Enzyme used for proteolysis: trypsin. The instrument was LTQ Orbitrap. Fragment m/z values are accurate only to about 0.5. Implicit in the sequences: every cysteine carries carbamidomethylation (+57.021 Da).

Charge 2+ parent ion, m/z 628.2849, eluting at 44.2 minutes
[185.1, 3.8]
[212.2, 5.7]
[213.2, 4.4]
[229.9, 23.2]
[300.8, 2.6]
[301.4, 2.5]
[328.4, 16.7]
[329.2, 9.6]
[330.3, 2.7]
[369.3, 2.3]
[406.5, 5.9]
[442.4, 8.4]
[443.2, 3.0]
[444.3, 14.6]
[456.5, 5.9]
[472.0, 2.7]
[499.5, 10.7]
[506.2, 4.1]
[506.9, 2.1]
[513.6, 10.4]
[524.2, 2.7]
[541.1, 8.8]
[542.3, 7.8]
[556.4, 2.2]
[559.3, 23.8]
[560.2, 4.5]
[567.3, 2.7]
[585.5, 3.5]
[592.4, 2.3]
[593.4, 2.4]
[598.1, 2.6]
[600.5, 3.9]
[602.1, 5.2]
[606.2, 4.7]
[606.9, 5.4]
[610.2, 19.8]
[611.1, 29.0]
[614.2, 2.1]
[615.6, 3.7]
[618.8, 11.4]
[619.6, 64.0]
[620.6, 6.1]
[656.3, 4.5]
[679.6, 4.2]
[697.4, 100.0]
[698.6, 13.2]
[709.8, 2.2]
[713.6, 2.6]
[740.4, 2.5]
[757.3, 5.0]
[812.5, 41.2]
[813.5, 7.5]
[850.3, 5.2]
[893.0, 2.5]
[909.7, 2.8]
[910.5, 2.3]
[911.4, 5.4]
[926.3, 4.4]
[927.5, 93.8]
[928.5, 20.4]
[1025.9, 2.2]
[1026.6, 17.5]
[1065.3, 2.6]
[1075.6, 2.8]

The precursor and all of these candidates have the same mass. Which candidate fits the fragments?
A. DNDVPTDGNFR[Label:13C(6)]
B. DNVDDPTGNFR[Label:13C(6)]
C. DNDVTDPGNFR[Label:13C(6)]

It is B, DNVDDPTGNFR[Label:13C(6)]. Matched ions (b and y): 16 for A, 18 for B and 14 for C.

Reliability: 99%
Assignments: 212.2 -> b2-H2O, 229.9 -> b2, 328.4 -> y2, 442.4 -> y3, 444.3 -> b4, 499.5 -> y4, 559.3 -> b5, 560.2 -> b5 iso1, 600.5 -> y5, 619.6 -> precursor-H2O^2+, 656.3 -> b6, 679.6 -> y6-H2O, 697.4 -> y6, 698.6 -> y6 iso1, 740.4 -> b7-NH3, 757.3 -> b7, 812.5 -> y7, 813.5 -> y7 iso1, 911.4 -> b9-NH3, 927.5 -> y8, 1026.6 -> y9, 1075.6 -> b10